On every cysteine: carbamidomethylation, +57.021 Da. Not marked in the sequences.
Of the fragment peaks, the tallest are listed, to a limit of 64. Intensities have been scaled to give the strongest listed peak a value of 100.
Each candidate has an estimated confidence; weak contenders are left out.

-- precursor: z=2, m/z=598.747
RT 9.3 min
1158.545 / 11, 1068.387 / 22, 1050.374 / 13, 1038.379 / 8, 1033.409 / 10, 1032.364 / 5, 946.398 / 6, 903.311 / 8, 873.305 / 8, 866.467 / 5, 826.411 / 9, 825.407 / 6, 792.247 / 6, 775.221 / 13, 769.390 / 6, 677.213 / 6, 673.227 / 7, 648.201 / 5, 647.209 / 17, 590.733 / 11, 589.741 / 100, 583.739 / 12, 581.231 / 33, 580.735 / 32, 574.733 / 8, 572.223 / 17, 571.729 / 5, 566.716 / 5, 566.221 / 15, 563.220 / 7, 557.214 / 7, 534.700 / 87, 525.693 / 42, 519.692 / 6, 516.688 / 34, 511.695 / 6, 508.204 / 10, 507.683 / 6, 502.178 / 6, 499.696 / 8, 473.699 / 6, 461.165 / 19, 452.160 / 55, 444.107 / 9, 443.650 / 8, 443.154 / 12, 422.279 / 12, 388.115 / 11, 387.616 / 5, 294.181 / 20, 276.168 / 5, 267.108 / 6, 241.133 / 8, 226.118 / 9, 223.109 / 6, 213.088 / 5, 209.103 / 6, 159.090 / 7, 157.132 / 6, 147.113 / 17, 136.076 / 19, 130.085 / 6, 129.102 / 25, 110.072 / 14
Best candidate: YSGQEGDKFK and a calcium ion in place of two protons (+37.947 Da), position not fixed by the fragments
Assignment confidence: 90%
Precursor neutral mass: 1195.479 Da
Fragment annotation: y1-H2O (129.102); y1-NH3 (130.085); imm Y (136.076); y1 (147.113); a2 (223.109); y2-H2O (276.168); y2 (294.181); y3 (422.279); b8-H2O²⁺ (443.154); b8-NH3²⁺ (443.650); b8²⁺ (452.160); y8²⁺ (473.699); y9-H2O²⁺ (508.204); b9-H2O²⁺ (516.688); b9²⁺ (525.693); precursor-H2O²⁺ (589.741); b7 (775.221); b8 (903.311); y8 (946.398); b9-H2O (1032.364); y9 (1033.409); b9 (1050.374)

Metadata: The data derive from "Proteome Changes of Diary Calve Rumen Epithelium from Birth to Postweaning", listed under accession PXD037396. The sample was sourced from Bos taurus. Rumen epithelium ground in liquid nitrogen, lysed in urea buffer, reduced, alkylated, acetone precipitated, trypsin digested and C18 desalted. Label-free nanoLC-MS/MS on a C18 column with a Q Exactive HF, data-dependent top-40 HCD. Recorded for this sample: strain: Holstein; material: rumen epithelium. Digested with trypsin. Instrument: Q Exactive HF (fragmentation by HCD).